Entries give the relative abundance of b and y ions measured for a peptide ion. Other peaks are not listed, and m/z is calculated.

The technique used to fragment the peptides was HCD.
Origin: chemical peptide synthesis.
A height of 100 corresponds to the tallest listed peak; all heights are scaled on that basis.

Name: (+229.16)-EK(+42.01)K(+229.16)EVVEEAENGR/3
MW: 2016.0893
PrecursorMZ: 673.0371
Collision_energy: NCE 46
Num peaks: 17
175.119 100 y1
232.140 42 y2
346.183 87 y3
359.213 51 b1
443.792 28 b3++
475.226 14 y4
508.313 94 b4++
529.318 58 b2
546.263 60 y5
557.847 62 b5++
607.381 26 b6++
671.903 30 b7++
675.306 41 y6
736.424 15 b8++
804.348 18 y7
903.417 20 y8
1131.528 12 y10

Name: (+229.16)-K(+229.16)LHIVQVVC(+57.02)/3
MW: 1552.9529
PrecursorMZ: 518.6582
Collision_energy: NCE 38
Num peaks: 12
179.048 64 y1
278.117 13 y2
294.218 1 b1++
350.760 4 b2++
419.289 100 b3++
475.831 65 b4++
525.365 78 b5++
587.428 2 b1
589.395 98 b6++
638.929 11 b7++
700.512 2 b2
837.571 2 b3

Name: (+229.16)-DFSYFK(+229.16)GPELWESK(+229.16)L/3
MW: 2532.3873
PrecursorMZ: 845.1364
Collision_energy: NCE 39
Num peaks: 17
345.197 97 b1
489.360 34 y2
492.266 53 b2
576.392 69 y3
579.298 53 b3
623.847 59 b6++
652.358 41 b7++
705.434 66 y4
742.361 53 b4
765.406 100 b9++
821.948 28 b10++
889.429 28 b5
891.514 75 y5
979.509 38 b12++
1133.640 34 y7
1230.693 22 y8
1287.715 56 y9

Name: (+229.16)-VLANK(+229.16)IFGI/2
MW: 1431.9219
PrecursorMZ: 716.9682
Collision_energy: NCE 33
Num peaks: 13
329.239 59 b1
336.192 2 y3
442.323 29 b2
492.834 46 b5++
513.360 16 b3
549.376 100 b6++
622.910 91 b7++
627.403 7 b4
651.421 38 b8++
806.534 6 y5
920.577 13 y6
991.614 17 y7
1104.698 31 y8

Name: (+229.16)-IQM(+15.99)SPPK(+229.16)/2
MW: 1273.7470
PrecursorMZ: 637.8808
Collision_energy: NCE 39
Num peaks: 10
343.254 57 b1
376.276 31 y1
471.313 45 b2
473.328 23 y2
570.381 100 y3
618.348 8 b3
657.413 29 y4
705.380 9 b4
804.449 3 y5
932.507 3 y6

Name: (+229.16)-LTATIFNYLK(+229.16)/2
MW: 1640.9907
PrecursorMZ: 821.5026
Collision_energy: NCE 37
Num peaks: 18
343.254 78 b1
376.276 100 y1
444.302 52 b2
489.360 47 y2
515.339 50 b3
616.387 97 b4
652.423 40 y3
729.471 61 b5
766.466 45 y4
876.539 40 b6
913.534 70 y5
990.582 46 b7
1026.619 26 y6
1127.666 29 y7
1153.646 31 b8
1198.703 20 y8
1266.729 15 b9
1299.751 40 y9

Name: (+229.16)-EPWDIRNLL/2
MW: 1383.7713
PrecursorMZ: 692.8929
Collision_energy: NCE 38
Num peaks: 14
245.186 2 y2
359.213 60 b1
456.266 3 b2
513.782 9 b6++
515.330 16 y4
570.804 6 b7++
627.346 3 b8++
628.414 100 y5
642.345 5 b3
743.441 3 y6
757.372 70 b4
870.456 4 b5
929.520 2 y7
1026.573 28 y8

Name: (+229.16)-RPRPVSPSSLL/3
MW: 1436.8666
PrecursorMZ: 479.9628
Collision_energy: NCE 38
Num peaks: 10
132.102 54 y1
245.186 14 y2
320.216 3 b3++
386.271 12 b1
418.277 5 b5++
461.793 12 b6++
510.319 3 b7++
553.835 42 b8++
597.351 100 b9++
653.893 14 b10++

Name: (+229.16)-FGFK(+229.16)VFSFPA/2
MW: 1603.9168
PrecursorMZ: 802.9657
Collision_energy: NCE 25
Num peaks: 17
187.108 22 y2
334.176 6 y3
377.239 6 b1
434.260 2 b2
519.331 8 b5++
568.277 1 y5
581.328 2 b3
592.865 16 b6++
636.381 29 b7++
709.915 100 b8++
758.442 4 b9++
938.586 1 b4
1037.655 2 b5
1184.723 2 b6
1228.693 3 y9
1271.755 3 b7
1418.824 5 b8

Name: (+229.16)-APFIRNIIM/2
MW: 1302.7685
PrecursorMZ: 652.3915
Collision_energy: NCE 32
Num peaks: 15
150.058 2 y1
263.142 6 y2
301.207 49 b1
407.760 12 b5++
464.782 14 b6++
502.292 3 y8++
521.324 29 b7++
545.328 8 b3
577.866 48 b8++
646.370 3 y5
658.413 13 b4
759.455 3 y6
906.523 6 y7
1003.576 100 y8
1041.641 3 b7

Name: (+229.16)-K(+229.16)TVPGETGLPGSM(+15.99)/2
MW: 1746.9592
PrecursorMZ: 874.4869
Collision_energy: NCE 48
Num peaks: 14
166.053 100 y1
253.085 64 y2
310.107 26 y3
407.159 52 y4
535.834 21 b6++
586.358 3 b7++
587.428 85 b1
614.869 4 b8++
688.476 51 b2
787.544 22 b3
941.618 3 b5
1070.661 6 b6
1171.709 2 b7
1228.730 2 b8

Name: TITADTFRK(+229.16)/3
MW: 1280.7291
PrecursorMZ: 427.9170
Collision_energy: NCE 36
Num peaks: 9
215.139 9 b2
266.692 1 y2++
340.226 3 y3++
376.276 19 y1
390.750 39 y4++
448.264 7 y5++
483.782 15 y6++
534.306 100 y7++
590.848 5 y8++

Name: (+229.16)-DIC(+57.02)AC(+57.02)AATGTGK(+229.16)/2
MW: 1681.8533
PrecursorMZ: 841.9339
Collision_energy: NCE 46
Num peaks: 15
345.197 100 b1
376.276 9 y1
433.297 13 y2
458.281 22 b2
534.345 5 y3
591.366 9 y4
618.312 30 b3
689.349 13 b4
692.414 8 y5
763.451 5 y6
834.488 3 y7
849.380 17 b5
920.417 7 b6
991.454 3 b7
994.519 1 y8